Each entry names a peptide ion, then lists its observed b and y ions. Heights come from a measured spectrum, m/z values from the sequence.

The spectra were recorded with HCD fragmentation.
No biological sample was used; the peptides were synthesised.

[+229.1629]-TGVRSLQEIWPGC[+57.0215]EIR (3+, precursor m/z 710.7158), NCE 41
-----
175.119	78% (y1);
288.203	63% (y2);
322.208	13% (b4^2);
331.218	8% (b1);
365.724	5% (b5^2);
366.179	8% (y6^2);
388.239	9% (b2);
417.246	4% (y3);
422.266	3% (b6^2);
486.295	35% (b7^2);
487.308	19% (b3);
550.817	100% (b8^2);
577.276	6% (y4);
607.359	42% (b9^2);
634.298	22% (y5);
643.409	2% (b4);
700.398	49% (b10^2);
731.350	96% (y6);
748.925	3% (b11^2);
777.435	9% (b12^2);
857.451	2% (b13^2);
917.430	32% (y7);
921.972	4% (b14^2);
971.584	3% (b7);
1030.514	17% (y8);
1100.626	27% (b8);
1159.556	11% (y9);
1213.710	13% (b9);
1287.615	6% (y10);
1399.790	7% (b10);
1400.699	6% (y11);
1487.731	5% (y12)
-----

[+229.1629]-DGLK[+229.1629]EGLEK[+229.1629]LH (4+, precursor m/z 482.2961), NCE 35
-----
156.077	100% (y1);
269.161	10% (y2);
313.713	3% (y3^2);
345.197	33% (b1);
378.234	2% (y4^2);
402.219	6% (b2);
436.784	11% (b4^2);
463.287	3% (y6^2);
501.305	8% (b5^2);
515.303	2% (b3);
527.996	7% (y10^3);
529.816	24% (b6^2);
553.341	88% (b9^3);
586.358	10% (b7^2);
591.036	67% (b10^3);
626.419	3% (y3);
650.879	10% (b8^2);
755.461	2% (y4)
-----

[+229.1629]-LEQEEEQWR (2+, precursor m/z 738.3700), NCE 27
-----
175.119	100% (y1);
343.254	67% (b1);
472.297	67% (b2);
489.257	67% (y3);
618.299	33% (y4);
729.398	67% (b4);
747.342	33% (y5);
858.441	33% (b5);
987.483	33% (b6);
1115.542	33% (b7)
-----

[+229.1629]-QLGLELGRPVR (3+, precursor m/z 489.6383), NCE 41
-----
175.119	72% (y1);
186.124	2% (y3^2);
264.174	2% (y4^2);
274.187	4% (y2);
292.685	3% (y5^2);
349.227	34% (y6^2);
358.229	61% (b1);
371.240	48% (y3);
413.748	3% (y7^2);
470.290	3% (y8^2);
471.313	26% (b2);
498.801	12% (y9^2);
527.341	6% (y4);
528.334	100% (b3);
548.837	10% (b8^2);
555.343	20% (y10^2);
584.363	5% (y5);
597.364	5% (b9^2);
641.418	43% (b4);
646.898	7% (b10^2);
697.447	5% (y6);
770.461	34% (b5);
826.489	4% (y7);
940.567	6% (b7);
996.595	8% (y9);
1109.679	8% (y10)
-----

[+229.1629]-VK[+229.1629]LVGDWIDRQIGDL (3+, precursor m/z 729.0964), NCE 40
-----
132.102	9% (y1);
247.129	6% (y2);
304.150	2% (y3);
329.239	22% (b1);
343.752	41% (b2^2);
400.294	43% (b3^2);
449.828	23% (b4^2);
478.339	6% (b5^2);
535.852	100% (b6^2);
628.892	23% (b7^2);
686.497	3% (b2);
701.394	21% (y6);
742.948	14% (b9^2);
799.581	2% (b3);
816.421	5% (y7);
820.998	4% (b10^2);
898.649	2% (b4);
929.025	2% (y14^2);
929.505	5% (y8);
1070.697	4% (b6);
1115.584	16% (y9);
1230.611	1% (y10);
1287.633	6% (y11);
1386.701	4% (y12);
1499.785	2% (y13)
-----

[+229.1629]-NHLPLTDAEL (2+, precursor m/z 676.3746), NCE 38
-----
132.102	4% (y1);
261.145	1% (y2);
344.213	11% (b1);
402.750	14% (b5^2);
453.274	17% (b6^2);
481.272	69% (b2);
510.787	50% (b7^2);
546.306	11% (b8^2);
594.356	100% (b3);
610.827	2% (b9^2);
691.409	3% (b4);
758.393	2% (y7);
804.493	6% (b5);
1020.568	4% (b7);
1091.605	2% (b8)
-----

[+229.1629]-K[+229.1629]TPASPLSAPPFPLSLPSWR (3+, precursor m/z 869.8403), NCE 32
-----
175.119	2% (y1);
344.742	2% (b2^2);
428.786	4% (b4^2);
472.302	15% (b5^2);
478.272	5% (y8^2);
520.829	2% (b6^2);
545.283	6% (y4);
551.806	2% (y9^2);
577.371	21% (b7^2);
587.428	3% (b1);
600.332	2% (y10^2);
620.887	42% (b8^2);
648.859	100% (y11^2);
656.405	53% (b9^2);
658.367	2% (y5);
688.476	4% (b2);
704.932	5% (b10^2);
745.399	3% (y6);
826.992	2% (b12^2);
856.566	3% (b4);
858.483	2% (y7);
943.598	6% (b5);
955.536	15% (y8);
1102.604	2% (y9);
1153.734	2% (b7);
1199.657	12% (y10);
1240.767	4% (b8);
1296.710	21% (y11);
1311.804	12% (b9);
1367.747	2% (y12);
1454.779	2% (y13)
-----

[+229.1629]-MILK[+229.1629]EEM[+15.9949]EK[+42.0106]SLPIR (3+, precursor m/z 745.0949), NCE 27
-----
175.119	93% (y1);
361.211	42% (b1);
385.256	57% (y3);
472.822	36% (b4^2);
474.295	25% (b2);
498.340	19% (y4);
537.343	78% (b5^2);
585.372	29% (y5);
587.379	22% (b3);
601.865	100% (b6^2);
675.382	19% (b7^2);
739.904	56% (b8^2);
755.477	38% (y6);
823.953	17% (y11^2);
824.956	34% (b9^2);
868.472	41% (b10^2);
880.495	29% (y12^2);
884.520	27% (y7);
925.014	50% (b11^2);
937.037	36% (y13^2);
1030.083	25% (b13^2);
1031.555	23% (y8);
1160.598	12% (y9)
-----

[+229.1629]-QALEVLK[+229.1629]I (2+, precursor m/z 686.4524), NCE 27
-----
358.229	45% (b1);
429.266	27% (b2);
489.360	22% (y2);
542.350	23% (b3);
602.444	26% (y3);
620.905	100% (b7^2);
671.393	30% (b4);
701.512	29% (y4);
770.461	22% (b5);
830.555	28% (y5);
883.545	12% (b6);
943.639	18% (y6);
1014.676	27% (y7)
-----

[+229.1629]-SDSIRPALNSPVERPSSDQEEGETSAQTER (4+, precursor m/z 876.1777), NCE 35
-----
175.119	43% (y1);
304.162	5% (y2);
317.202	4% (b1);
394.727	33% (b5^2);
405.209	5% (y3);
432.229	38% (b2);
519.261	21% (b3);
533.268	6% (y4);
535.314	5% (b8^2);
584.658	14% (b14^3);
592.335	13% (b9^2);
604.305	10% (y5);
632.345	11% (b4);
635.851	23% (b10^2);
675.031	4% (b17^3);
684.378	3% (b11^2);
691.337	17% (y6);
713.373	100% (b18^3);
733.912	14% (b12^2);
792.385	28% (y7);
798.433	23% (b13^2);
799.073	12% (b20^3);
842.087	11% (b21^3);
861.095	10% (b22^3);
904.109	17% (b23^3);
921.427	5% (y8);
937.791	5% (b24^3);
953.922	9% (y17^2);
957.455	8% (y26^3);
966.802	7% (b25^3);
978.449	41% (y9);
990.481	8% (b26^3);
1024.161	19% (y28^3);
1069.556	5% (b18^2);
1107.491	27% (y10);
1109.864	13% (b29^3);
1116.504	57% (y20^2);
1160.020	9% (y21^2);
1217.042	13% (y22^2);
1236.534	14% (y11);
1273.584	7% (y23^2);
1357.629	20% (y25^2);
1364.592	38% (y12);
1750.736	15% (y16)
-----

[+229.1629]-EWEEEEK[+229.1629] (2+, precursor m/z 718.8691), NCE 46
-----
359.213	100% (b1);
376.276	38% (y1);
505.318	18% (y2);
545.292	22% (b2);
634.361	10% (y3);
674.335	27% (b3);
763.404	9% (y4);
803.377	16% (b4);
892.446	6% (y5);
932.420	7% (b5);
1061.463	3% (b6);
1078.525	3% (y6)
-----